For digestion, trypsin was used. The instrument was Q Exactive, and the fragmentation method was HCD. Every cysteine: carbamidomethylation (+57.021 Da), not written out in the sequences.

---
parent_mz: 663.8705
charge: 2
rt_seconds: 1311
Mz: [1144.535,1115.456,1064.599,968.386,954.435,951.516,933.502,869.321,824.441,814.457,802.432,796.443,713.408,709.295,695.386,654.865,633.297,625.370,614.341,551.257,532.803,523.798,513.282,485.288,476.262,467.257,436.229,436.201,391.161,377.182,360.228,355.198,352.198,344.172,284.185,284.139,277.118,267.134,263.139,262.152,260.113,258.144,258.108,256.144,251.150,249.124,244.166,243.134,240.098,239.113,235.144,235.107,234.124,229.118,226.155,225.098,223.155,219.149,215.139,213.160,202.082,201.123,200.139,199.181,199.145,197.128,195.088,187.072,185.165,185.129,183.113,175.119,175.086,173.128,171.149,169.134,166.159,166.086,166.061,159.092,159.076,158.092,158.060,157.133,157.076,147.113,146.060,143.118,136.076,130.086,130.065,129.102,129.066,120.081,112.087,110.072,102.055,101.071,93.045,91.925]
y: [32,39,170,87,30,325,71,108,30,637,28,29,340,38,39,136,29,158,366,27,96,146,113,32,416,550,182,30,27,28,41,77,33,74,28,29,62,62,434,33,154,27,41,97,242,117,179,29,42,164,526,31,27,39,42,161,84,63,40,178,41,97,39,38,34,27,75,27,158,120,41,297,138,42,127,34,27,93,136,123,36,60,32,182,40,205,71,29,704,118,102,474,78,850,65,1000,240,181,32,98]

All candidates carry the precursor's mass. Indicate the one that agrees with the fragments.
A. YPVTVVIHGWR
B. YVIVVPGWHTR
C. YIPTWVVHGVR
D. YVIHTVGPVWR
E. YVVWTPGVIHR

Chosen: D (YVIHTVGPVWR).

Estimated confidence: 0.99
Fragment ions: 110.072 (imm H) | 112.087 (imm R-NH3) | 136.076 (imm Y) | 158.092 (y1-NH3) | 159.092 (imm W) | 169.134 (int PV-CO) | 173.128 (int TV-CO) | 175.119 (y1) | 183.113 (int TV-H2O) | 185.165 (int VI-CO) | 197.128 (int PV) | 201.123 (int TV) | 213.160 (int VI) | 223.155 (int IH-CO) | 235.144 (a2) | 239.113 (int HT) | 251.150 (int IH) | 258.144 (int TVG) | 263.139 (b2) | 344.172 (y2-NH3) | 352.198 (int IHT) | 355.198 (int TVGP) | 467.257 (y8-H2O(2+)) | 476.262 (y8(2+)) | 485.288 (a4) | 513.282 (b4) | 523.798 (y9-H2O(2+)) | 532.803 (y9(2+)) | 654.865 (precursor-H2O(2+)) | 695.386 (b6-H2O) | 796.443 (y7-H2O) | 814.457 (y7) | 933.502 (y8-H2O) | 951.516 (y8) | 1064.599 (y9)